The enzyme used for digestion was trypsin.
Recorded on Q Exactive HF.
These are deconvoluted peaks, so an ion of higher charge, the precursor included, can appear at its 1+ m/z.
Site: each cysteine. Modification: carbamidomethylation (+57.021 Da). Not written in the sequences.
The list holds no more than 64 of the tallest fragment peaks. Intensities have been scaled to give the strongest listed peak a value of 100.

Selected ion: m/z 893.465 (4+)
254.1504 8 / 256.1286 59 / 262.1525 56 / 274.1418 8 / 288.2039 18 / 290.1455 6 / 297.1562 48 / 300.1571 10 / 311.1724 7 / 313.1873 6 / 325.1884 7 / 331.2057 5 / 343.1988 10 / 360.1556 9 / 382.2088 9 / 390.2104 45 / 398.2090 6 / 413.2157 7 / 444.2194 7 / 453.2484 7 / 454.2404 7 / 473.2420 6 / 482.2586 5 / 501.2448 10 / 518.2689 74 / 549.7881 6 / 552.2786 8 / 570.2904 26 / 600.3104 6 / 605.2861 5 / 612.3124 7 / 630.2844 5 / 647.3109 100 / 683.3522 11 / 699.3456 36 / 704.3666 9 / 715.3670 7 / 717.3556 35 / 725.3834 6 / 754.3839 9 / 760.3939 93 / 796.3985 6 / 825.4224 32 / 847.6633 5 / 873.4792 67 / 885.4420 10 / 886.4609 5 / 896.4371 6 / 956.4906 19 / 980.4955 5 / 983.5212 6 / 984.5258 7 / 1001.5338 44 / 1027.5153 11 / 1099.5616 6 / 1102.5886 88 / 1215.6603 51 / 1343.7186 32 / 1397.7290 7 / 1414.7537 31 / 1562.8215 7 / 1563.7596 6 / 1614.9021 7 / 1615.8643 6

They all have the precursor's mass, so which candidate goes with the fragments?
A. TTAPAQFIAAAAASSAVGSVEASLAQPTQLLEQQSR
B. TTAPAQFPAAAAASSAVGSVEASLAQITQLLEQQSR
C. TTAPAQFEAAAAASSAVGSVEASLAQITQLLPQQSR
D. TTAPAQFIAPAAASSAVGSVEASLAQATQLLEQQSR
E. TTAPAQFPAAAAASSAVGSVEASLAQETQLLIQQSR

Option B: TTAPAQFPAAAAASSAVGSVEASLAQITQLLEQQSR.

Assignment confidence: 99%
Ion assignments: 256.1286 b3-H2O+; 262.1525 y2+; 274.1418 b3+; 297.1562 int. PAQ; 300.1571 int. VEA; 311.1724 int. PAAA; 313.1873 int. LAQ; 325.1884 int. QIT-H2O; 343.1988 int. QIT; 382.2088 int. PAAAA; 390.2104 y3+; 453.2484 int. PAAAAA; 501.2448 y4-NH3+; 518.2689 y4+; 552.2786 b6-H2O+; 570.2904 b6+; 612.3124 int. PAQFPA; 630.2844 y5-NH3+; 647.3109 y5+; 699.3456 b7-H2O+; 717.3556 b7+; 760.3939 y6+; 796.3985 b8-H2O+; 873.4792 y7+; 885.4420 b9+; 956.4906 b10+; 983.5212 y8-H2O+; 984.5258 y8-NH3+; 1001.5338 y8+; 1027.5153 b11+; 1102.5886 y9+; 1215.6603 y10+; 1343.7186 y11+; 1397.7290 y12-NH3+; 1414.7537 y12+; 1614.9021 y14+